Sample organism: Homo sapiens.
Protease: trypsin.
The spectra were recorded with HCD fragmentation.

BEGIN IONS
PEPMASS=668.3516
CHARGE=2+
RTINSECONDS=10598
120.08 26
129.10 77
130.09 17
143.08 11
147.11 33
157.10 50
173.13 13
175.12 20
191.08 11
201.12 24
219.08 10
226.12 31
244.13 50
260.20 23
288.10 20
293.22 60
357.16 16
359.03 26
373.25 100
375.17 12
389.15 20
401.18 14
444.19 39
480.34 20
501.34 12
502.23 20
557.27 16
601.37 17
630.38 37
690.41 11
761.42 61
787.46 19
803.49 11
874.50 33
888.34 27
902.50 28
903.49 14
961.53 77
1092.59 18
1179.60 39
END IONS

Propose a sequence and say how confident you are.
(carb)-LSMSLMEQLLK (confidence 99%)

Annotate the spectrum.
147.11: y1; 260.20: y2; 501.34: y4; 630.38: y5; 761.42: y6; 874.50: y7; 961.53: y8; 1179.60: y10; 157.10: b1; 244.13: b2; 375.17: b3; 130.09: y1-NH3; 226.12: b2-H2O; 357.16: b3-H2O; 444.19: b4-H2O; 557.27: b5-H2O; 129.10: a1; 173.13: SL-CO internal; 191.08: SM-CO internal; 201.12: SL internal; 219.08: SM internal; 389.15: MEQ internal; 502.23: LMEQ internal

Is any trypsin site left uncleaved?
No missed cleavages.